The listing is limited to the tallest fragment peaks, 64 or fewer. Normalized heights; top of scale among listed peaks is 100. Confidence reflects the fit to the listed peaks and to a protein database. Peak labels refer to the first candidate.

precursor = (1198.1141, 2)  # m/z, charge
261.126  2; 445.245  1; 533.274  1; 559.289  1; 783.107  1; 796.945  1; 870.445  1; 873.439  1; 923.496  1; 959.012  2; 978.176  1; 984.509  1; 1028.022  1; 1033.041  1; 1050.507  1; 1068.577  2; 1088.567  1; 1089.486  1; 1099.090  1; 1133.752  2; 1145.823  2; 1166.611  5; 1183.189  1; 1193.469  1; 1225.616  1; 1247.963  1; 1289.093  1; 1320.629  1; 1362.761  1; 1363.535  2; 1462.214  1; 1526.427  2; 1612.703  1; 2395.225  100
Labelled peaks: b2 261.126; b4 445.245; y8 1088.567; p 2395.225
Best hit: M[+15.9949]IAILTENYGGKWPFWLSPR
How sure: 60%
Observed mass: 2394.214 Da

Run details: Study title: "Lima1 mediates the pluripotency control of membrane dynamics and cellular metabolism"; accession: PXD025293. The sample under study is from Mus musculus. Conditions of this sample: treatment: proximity-dependent biotinylation of Lima1 interactors; extract: anti-biotin antibody enrichment of biotinylated peptides. Digestion of the proteins employed trypsin. The instrument was timsTOF Pro. Where isotope peaks gave a fragment's charge, it was converted to its singly charged m/z.